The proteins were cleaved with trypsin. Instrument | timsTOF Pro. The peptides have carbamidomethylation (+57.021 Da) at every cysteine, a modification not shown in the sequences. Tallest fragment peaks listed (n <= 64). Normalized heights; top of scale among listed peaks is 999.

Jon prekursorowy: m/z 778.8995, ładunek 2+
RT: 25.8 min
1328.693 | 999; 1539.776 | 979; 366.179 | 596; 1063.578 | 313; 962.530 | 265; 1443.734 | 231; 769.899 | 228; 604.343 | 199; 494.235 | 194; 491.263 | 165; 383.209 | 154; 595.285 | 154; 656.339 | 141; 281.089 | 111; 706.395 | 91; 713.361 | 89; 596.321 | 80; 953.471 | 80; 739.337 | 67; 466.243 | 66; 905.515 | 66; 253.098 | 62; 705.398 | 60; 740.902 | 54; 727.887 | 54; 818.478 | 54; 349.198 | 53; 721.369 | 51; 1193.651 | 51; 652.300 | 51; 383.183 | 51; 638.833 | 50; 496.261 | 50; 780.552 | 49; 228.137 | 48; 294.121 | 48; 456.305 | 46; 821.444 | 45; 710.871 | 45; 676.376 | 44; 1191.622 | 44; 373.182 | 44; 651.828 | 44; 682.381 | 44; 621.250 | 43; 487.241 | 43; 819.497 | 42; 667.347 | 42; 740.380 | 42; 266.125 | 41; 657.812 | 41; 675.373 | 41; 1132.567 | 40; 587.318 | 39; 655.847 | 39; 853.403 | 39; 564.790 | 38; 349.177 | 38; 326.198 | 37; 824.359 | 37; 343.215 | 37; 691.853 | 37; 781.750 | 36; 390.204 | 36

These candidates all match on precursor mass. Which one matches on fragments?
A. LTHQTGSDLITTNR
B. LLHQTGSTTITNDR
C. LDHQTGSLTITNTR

Best fit: C
The number of matched b and y ions is 6 for A, 2 for B and 19 for C.

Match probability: 99%
Identified fragments:
| m/z | ion |
|---|---|
| 1328.69 | y12 |
| 366.18 | b3 |
| 1063.58 | y10 |
| 962.53 | y9 |
| 1443.73 | y13 |
| 769.90 | p-H2O++ |
| 604.34 | y5 |
| 494.24 | b4 |
| 491.26 | y4 |
| 595.29 | b5 |
| 656.34 | y12-NH3++ |
| 713.36 | y13-H2O++ |
| 596.32 | y11++ |
| 953.47 | b9 |
| 739.34 | b7 |
| 466.24 | a4 |
| 905.52 | y8 |
| 705.40 | y6 |
| 818.48 | y7 |
| 652.30 | b6 |
| 1191.62 | y11 |
| 373.18 | y3-NH3 |
| 266.13 | HQ internal |
| 587.32 | y5-NH3 |
| 655.85 | y12-H2O++ |
| 691.85 | b13++ |
| 390.20 | y3 |